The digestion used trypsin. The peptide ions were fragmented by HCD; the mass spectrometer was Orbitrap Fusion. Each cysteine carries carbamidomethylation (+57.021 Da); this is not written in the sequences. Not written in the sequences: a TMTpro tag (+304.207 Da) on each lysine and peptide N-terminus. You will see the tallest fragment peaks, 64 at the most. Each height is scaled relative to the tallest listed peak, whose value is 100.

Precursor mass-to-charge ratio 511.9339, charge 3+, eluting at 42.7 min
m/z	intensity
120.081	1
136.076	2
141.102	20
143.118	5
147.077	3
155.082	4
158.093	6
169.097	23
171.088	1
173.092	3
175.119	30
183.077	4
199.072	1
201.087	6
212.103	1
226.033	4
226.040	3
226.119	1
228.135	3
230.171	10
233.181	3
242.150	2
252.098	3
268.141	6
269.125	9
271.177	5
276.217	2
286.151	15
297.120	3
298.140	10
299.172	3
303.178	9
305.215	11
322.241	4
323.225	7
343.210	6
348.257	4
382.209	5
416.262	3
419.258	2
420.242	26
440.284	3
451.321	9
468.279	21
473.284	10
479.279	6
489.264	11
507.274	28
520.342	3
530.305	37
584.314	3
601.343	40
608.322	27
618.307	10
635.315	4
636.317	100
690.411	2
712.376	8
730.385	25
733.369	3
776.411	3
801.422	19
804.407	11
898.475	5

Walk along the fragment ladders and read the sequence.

The precursor m/z of 511.9339 at charge 3+ translates to a neutral mass of 1532.780 Da.

Start at 19.018 (water plus a proton) and follow the y series from the C-terminus:
y1 175.119: +156.101 = R
y2 303.178: +128.059 = Q
y3 416.262: +113.084 = L/I
y4 473.284: +57.022 = G
y5 530.305: +57.021 = G
y6 601.343: +71.038 = A
y7 730.385: +129.042 = E
y8 801.422: +71.037 = A
y9 898.475: +97.053 = P
Subtracting the last y ion from MH+: 635.31 = a stretch of undetermined residues

Take a proton (1.007) as the start and read the b series from the N-terminus:
b1 420.242: +419.235 = D with the terminal +304.21
b2 507.274: +87.032 = S
b3 636.317: +129.043 = E
b4 733.369: +97.052 = P
b5 804.407: +71.038 = A

The matching sequence is DSEPAEAGGIQR, which has a calculated mass of 1532.776 Da. The mass differences alone cannot distinguish L from I.

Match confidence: almost certain, 99%
Fragment assignments:
int. PA-CO	141.102
y1-NH3	158.093
int. PA	169.097
int. AE-CO	173.092
y1	175.119
int. AE-H2O	183.077
int. AE	201.087
int. GGI	228.135
int. IQ	242.150
y2-NH3	286.151
int. EPA	298.140
int. GIQ	299.172
y2	303.178
cleaved tag	305.215
y3	416.262
b1	420.242
y4	473.284
a2	479.279
b2-H2O	489.264
b2	507.274
y5	530.305
y6-NH3	584.314
y6	601.343
a3	608.322
b3-H2O	618.307
b3	636.317
y7-H2O	712.376
y7	730.385
b4	733.369
a5	776.411
y8	801.422
b5	804.407
y9	898.475